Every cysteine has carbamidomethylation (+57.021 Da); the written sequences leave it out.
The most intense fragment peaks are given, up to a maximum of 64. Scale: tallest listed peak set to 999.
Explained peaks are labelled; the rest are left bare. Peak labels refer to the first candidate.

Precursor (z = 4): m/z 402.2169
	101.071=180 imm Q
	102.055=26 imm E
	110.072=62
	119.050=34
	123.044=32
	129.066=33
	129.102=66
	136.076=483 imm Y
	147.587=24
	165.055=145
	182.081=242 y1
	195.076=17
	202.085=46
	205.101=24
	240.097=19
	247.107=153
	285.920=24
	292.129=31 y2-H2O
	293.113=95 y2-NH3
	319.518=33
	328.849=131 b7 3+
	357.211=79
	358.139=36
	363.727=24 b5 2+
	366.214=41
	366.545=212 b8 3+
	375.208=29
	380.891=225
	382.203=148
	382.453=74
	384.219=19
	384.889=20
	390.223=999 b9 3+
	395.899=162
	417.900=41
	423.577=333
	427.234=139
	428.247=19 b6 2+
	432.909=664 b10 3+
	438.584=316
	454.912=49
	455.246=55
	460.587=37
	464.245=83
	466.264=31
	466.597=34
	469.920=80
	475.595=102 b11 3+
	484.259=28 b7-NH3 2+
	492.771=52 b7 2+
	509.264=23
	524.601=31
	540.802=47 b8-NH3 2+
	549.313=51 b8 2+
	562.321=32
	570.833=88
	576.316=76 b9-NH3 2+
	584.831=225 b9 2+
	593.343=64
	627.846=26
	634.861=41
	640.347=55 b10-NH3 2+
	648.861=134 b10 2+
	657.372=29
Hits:
* RRKEREELAQQY (0.99)
PTMs: none | Elemental formula: C67H112N24O22 | Theoretical neutral mass: 1604.8383 Da | Share of listed intensity explained: 56% | Backbone bonds with an ion: 7 of 11 | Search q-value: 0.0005 | Species: Homo sapiens | Order taken from the database: R1-R5

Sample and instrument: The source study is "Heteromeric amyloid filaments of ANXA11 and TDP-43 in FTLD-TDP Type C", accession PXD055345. Derived from Homo sapiens. Sample details: material: prefrontal cortex, sarkosyl-insoluble filament extract; clinical group: FTLD-TDP type C; extract: sarkosyl-insoluble, chymotrypsin digest; fraction: 1. Protein cleavage by chymotrypsin. Recorded with HCD fragmentation (instrument: Q Exactive Plus).